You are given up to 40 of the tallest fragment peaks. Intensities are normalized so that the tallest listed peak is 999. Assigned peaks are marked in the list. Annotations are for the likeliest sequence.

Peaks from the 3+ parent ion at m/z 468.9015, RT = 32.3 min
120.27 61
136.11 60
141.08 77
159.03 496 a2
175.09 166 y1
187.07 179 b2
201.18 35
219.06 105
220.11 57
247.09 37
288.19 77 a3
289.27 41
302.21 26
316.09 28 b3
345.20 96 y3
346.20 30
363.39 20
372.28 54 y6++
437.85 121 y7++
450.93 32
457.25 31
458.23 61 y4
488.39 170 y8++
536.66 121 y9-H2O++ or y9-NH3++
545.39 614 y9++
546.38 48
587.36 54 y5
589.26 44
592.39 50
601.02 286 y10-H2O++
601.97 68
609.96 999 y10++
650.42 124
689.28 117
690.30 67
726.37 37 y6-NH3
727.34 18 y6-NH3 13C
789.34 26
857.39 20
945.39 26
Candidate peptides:
  DAENTMRELAVR (prob. 99%)
Share of listed intensity explained: 75%
Order not fixed by the main ion series: D1-A2, A10-V11

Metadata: Digestion protease: trypsin. Measured on Orbitrap Fusion (HCD). Fragment masses are of low resolution, good to about 0.5 m/z.